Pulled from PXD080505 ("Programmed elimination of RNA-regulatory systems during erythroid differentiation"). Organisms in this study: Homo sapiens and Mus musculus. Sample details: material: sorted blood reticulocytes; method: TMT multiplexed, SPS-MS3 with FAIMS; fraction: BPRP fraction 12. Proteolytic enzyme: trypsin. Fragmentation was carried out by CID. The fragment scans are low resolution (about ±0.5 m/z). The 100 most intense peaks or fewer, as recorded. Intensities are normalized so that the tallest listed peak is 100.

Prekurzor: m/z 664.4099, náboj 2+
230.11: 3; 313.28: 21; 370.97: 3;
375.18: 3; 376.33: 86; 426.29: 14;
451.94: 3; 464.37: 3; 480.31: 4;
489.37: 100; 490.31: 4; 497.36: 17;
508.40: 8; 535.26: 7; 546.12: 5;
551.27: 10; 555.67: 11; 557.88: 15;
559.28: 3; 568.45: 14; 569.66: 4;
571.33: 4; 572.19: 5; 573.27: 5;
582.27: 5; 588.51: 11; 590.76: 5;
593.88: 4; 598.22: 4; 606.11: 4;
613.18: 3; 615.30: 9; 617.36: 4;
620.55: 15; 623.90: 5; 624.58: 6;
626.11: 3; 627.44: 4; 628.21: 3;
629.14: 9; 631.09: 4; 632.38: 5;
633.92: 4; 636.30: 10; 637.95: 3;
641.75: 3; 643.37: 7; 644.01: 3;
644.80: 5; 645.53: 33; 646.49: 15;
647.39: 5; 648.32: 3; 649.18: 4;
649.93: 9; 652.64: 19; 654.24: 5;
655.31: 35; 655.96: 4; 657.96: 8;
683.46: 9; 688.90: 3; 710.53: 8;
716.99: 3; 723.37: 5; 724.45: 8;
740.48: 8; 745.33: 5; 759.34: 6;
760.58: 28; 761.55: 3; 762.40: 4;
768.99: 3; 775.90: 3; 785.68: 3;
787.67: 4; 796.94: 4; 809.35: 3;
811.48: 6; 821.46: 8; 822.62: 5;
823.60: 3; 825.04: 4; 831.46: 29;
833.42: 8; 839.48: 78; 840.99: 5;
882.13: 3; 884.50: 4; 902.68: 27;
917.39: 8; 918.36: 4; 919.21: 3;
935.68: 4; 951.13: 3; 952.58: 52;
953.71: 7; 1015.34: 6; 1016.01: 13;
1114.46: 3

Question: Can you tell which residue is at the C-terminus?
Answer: K, that is, lysine.

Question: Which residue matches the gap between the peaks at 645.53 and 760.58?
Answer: The difference is 115.05, which corresponds to aspartate (D), residue mass 115.03.

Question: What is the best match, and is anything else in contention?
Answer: NVVIAADGVLK[TMT6plex]
Probability: 0.99

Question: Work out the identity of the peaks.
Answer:
313.28: b3
376.33: y1
426.29: b4
480.31: b5-NH3
489.37: y2
490.31: y2 13C
497.36: b5
508.40: y8++
557.88: y9++
568.45: b6
588.51: y3
645.53: y4
646.49: y4 13C
655.31: prec-H2O++
683.46: b7
740.48: b8
760.58: y5
761.55: y5 13C
821.46: b9-H2O
831.46: y6
839.48: b9
902.68: y7
935.68: b10-NH3
952.58: b10
953.71: b10 13C